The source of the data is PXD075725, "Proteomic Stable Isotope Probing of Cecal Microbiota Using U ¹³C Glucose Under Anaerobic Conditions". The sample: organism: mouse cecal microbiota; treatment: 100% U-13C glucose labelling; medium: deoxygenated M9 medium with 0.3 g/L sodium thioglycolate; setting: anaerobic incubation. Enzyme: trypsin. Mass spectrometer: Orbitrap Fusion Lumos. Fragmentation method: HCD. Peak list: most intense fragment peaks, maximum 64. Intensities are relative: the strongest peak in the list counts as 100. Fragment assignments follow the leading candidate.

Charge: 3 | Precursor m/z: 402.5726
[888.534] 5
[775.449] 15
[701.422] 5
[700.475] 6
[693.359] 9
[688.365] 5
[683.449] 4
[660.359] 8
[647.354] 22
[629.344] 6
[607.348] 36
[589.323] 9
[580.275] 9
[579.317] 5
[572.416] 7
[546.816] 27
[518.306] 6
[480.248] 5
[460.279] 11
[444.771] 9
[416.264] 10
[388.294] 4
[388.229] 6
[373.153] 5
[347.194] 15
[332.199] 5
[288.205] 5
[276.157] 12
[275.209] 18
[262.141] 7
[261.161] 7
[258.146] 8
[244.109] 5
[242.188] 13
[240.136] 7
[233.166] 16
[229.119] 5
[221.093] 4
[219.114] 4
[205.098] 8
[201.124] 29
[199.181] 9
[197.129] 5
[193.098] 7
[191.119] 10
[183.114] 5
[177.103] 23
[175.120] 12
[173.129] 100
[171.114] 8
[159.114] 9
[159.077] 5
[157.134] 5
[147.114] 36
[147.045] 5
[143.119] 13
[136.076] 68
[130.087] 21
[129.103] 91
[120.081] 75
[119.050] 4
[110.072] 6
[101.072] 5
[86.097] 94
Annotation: 86.097 L/I immonium, 120.081 F immonium, 129.103 y1-H2O, 130.087 y1-NH3, 143.119 a2, 147.114 y1, 171.114 b2, 275.209 y2, 373.153 int. GWE, 388.229 y6++, 444.771 y7++, 518.306 y8++, 546.816 y9++, 629.344 y5-H2O, 647.354 y5, 775.449 y6, 888.534 y7
Top candidate: LGFLKGWEKK
Probability: 0.99
Modifications: none | Elemental formula: C59H92N14O13 | Calculated monoisotopic mass: 1204.6968 Da | Backbone bonds with an ion: 7 of 9 | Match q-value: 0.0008 | Observed mass: 1204.696 Da | Order not shown by the fragments: G6-E8